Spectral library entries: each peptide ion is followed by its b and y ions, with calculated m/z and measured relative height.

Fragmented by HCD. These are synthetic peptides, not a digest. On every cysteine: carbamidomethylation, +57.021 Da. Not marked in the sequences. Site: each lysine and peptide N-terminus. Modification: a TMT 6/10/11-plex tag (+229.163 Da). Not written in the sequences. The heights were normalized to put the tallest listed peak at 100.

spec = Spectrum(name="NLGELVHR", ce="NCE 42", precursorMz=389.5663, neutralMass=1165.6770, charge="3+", mz=[156.593, 175.119, 206.127, 312.178, 344.213, 411.246, 412.243, 457.297, 514.319, 524.330, 643.361, 653.373, 710.394], intensity=[10, 55, 2, 34, 100, 27, 5, 26, 33, 9, 19, 2, 2], ann=["y2^2+", "y1", "y3^2+", "y2", "b1", "y3", "y7^2+", "b2", "b3", "y4", "b4", "y5", "y6"])

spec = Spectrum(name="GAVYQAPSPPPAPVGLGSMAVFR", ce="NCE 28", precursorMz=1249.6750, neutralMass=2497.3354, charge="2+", mz=[175.119, 322.187, 358.229, 457.297, 492.293, 620.361, 748.419, 767.387, 819.456, 916.509, 937.492, 1003.541, 1021.530, 1133.614, 1301.703, 1365.736, 1398.756, 1495.809, 1679.894, 1750.931], intensity=[4, 6, 7, 22, 2, 21, 51, 4, 100, 3, 4, 50, 3, 13, 5, 10, 11, 37, 37, 9], ann=["y1", "y2", "b2", "b3", "y4", "b4", "b5", "y7", "b6", "b7", "y9", "b8", "y20^2+", "y11", "y13", "b12", "y14", "y15", "y17", "y18"])

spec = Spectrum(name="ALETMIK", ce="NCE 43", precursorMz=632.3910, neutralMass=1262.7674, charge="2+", mz=[301.207, 376.276, 414.291, 489.360, 543.334, 620.400, 644.382, 721.448, 775.422, 850.491, 888.506, 963.575], intensity=[100, 76, 40, 28, 52, 16, 44, 17, 24, 8, 6, 6], ann=["b1", "y1", "b2", "y2", "b3", "y3", "b4", "y4", "b5", "y5", "b6", "y6"])

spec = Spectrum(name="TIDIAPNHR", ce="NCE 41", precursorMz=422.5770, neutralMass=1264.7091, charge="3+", mz=[175.119, 262.140, 312.178, 331.218, 426.221, 444.302, 523.274, 559.329, 594.311, 672.413], intensity=[41, 4, 5, 12, 10, 11, 35, 100, 5, 7], ann=["y1", "y4^2+", "y2", "b1", "y3", "b2", "y4", "b3", "y5", "b4"])

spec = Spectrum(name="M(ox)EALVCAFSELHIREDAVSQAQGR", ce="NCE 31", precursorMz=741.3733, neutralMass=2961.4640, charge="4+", mz=[175.119, 360.199, 431.236, 506.248, 527.281, 559.295, 577.285, 599.306, 608.805, 646.327, 648.329, 665.347, 672.008, 690.369, 716.354, 733.877, 740.033, 789.438, 790.419, 802.066, 816.432, 854.940, 898.456, 949.468, 971.990, 1007.509, 1020.506, 1087.524, 1137.058], intensity=[9, 3, 8, 12, 2, 7, 38, 6, 9, 20, 16, 14, 9, 99, 8, 33, 11, 60, 55, 4, 18, 31, 100, 13, 99, 73, 22, 80, 13], ann=["y1", "y3", "y4", "b2", "y14^3+", "y5", "b3", "y16^3+", "y11^2+", "y6", "y17^3+", "y12^2+", "y18^3+", "b4", "b16^3+", "y13^2+", "b17^3+", "b5", "y14^2+", "b19^3+", "y8", "y15^2+", "y16^2+", "b6", "y17^2+", "y18^2+", "b7", "y19^2+", "y20^2+"])

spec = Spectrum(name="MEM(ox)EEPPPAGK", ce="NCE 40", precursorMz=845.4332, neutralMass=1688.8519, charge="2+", mz=[349.724, 361.211, 376.276, 398.250, 433.297, 490.253, 504.334, 601.387, 637.289, 698.440, 766.331, 795.493, 895.374, 924.535], intensity=[15, 33, 23, 5, 43, 42, 13, 69, 3, 100, 6, 83, 5, 2], ann=["y5^2+", "b1", "y1", "y6^2+", "y2", "b2", "y3", "y4", "b3", "y5", "b4", "y6", "b5", "y7"])

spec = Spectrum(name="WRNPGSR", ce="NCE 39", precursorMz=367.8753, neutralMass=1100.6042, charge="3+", mz=[175.119, 208.616, 262.151, 286.679, 319.172, 343.688, 416.225, 530.268, 572.351], intensity=[100, 33, 14, 46, 48, 22, 96, 29, 18], ann=["y1", "y4^2+", "y2", "b2^2+", "y3", "y6^2+", "y4", "y5", "b2"])

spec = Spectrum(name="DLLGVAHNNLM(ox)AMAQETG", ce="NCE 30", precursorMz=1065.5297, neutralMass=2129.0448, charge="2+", mz=[177.087, 306.130, 345.197, 434.188, 458.281, 505.225, 571.365, 582.322, 628.387, 636.266, 638.864, 712.382, 727.455, 747.900, 798.492, 813.421, 848.939, 854.338, 912.969, 935.551, 977.490, 1028.014, 1049.594, 1163.637, 1276.721, 1332.567, 1403.604, 1423.756, 1494.794, 1625.834, 1696.871], intensity=[3, 1, 20, 5, 12, 3, 15, 39, 14, 3, 50, 76, 30, 100, 32, 52, 45, 2, 27, 17, 33, 9, 13, 12, 12, 2, 2, 6, 3, 4, 3], ann=["y2", "y3", "b1", "y4", "b2", "y5", "b3", "b9^2+", "b4", "y6", "b10^2+", "b11^2+", "b5", "b12^2+", "b6", "b13^2+", "b14^2+", "y8", "b15^2+", "b7", "b16^2+", "b17^2+", "b8", "b9", "b10", "y12", "y13", "b11", "b12", "b13", "b14"])

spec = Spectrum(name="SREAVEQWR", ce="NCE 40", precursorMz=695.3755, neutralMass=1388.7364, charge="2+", mz=[175.119, 317.202, 337.195, 361.198, 386.729, 451.251, 473.303, 489.257, 515.280, 602.346, 608.320, 618.299, 673.383, 717.368, 772.451, 788.405, 901.494, 917.448, 1029.553], intensity=[100, 12, 4, 11, 5, 27, 10, 41, 33, 7, 13, 16, 10, 9, 8, 25, 42, 27, 29], ann=["y1", "b1", "b4^2+", "y2", "b5^2+", "b6^2+", "b2", "y3", "b7^2+", "b3", "b8^2+", "y4", "b4", "y5", "b5", "y6", "b6", "y7", "b7"])

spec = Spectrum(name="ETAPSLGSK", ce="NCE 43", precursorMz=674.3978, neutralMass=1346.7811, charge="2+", mz=[359.213, 376.276, 409.253, 460.260, 463.308, 520.329, 531.298, 628.350, 633.413, 715.382, 720.445, 817.498, 828.466, 885.488, 888.535, 972.520, 989.583], intensity=[98, 35, 2, 100, 24, 51, 63, 5, 19, 18, 14, 56, 6, 5, 10, 3, 9], ann=["b1", "y1", "y6^2+", "b2", "y2", "y3", "b3", "b4", "y4", "b5", "y5", "y6", "b6", "b7", "y7", "b8", "y8"])

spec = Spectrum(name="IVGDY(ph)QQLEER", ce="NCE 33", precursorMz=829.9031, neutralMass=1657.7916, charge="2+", mz=[175.119, 304.162, 343.254, 433.204, 442.323, 499.344, 546.288, 614.371, 658.780, 674.347, 802.405, 857.401, 985.459, 1045.435, 1113.518, 1160.462, 1217.483, 1226.602, 1316.552, 1355.645, 1484.687], intensity=[51, 60, 100, 15, 61, 10, 9, 51, 2, 4, 3, 7, 8, 23, 12, 3, 28, 7, 32, 12, 10], ann=["y1", "y2", "b1", "y3", "b2", "b3", "y4", "b4", "y10^2+", "y5", "y6", "b5", "b6", "y7", "b7", "y8", "y9", "b8", "y10", "b9", "b10"])